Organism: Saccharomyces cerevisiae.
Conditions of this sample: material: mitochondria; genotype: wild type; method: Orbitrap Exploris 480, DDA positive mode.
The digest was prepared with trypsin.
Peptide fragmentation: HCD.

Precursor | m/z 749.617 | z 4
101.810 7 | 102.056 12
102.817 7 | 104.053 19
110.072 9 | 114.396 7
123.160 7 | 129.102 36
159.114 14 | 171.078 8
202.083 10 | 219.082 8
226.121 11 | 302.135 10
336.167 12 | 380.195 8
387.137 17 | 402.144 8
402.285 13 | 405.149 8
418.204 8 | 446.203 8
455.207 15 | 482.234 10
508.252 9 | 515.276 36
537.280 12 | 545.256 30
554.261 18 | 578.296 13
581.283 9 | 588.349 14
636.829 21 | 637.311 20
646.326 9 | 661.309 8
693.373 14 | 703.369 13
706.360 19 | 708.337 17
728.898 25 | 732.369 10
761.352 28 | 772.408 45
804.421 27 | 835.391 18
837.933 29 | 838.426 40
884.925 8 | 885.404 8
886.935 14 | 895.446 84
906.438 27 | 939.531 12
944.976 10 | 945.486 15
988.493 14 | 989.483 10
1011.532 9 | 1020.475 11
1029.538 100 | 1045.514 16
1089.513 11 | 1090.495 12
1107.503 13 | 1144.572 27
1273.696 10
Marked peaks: 402.285 is y3 | 588.349 is y5 | 703.369 is y6 | 804.421 is y7 | 1029.538 is y9 | 515.276 is y9++ | 1144.572 is y10 | 636.829 is y11++ | 693.373 is y12++ | 728.898 is y13++ | 772.408 is y14++ | 837.933 is y15++ | 895.446 is y16++ | 944.976 is y17++ | 988.493 is y18++ | 1045.514 is y19++ | 336.167 is b3 | 578.296 is b5 | 706.360 is b6 | 835.391 is b7 | 418.204 is b7++ | 906.438 is b8 | 1020.475 is b9 | 1107.503 is b10 | 554.261 is b10++ | 661.309 is b12++ | 129.102 is y1-H2O | 1011.532 is y9-H2O | 886.935 is y16-NH3++ | 1089.513 is b10-H2O | 1090.495 is b10-NH3 | 545.256 is b10-H2O++ | 761.352 is b14-H2O++ | 202.083 is int NS | 219.082 is int MS | 226.121 is int PQ | 302.135 is int SVD | 380.195 is int HEI | 405.149 is int DMSA | 508.252 is int HEIQ | 102.056 is Imm-E | 104.053 is Imm-M | 110.072 is Imm-H
First choice: TPHEIQEANSVDMSALKDPQTDADRVK, probability 99%
Modified residues: none
Calculated monoisotopic mass: 2994.4353 Da
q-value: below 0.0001
From protein: Cytochrome b-c1 complex subunit Rieske, mitochondrial (RIP1, P08067)
Organism: Saccharomyces cerevisiae
Order not fixed by the main ion series: T1-H3, E4-I5, P19-Q20, A23-D24, R25-K27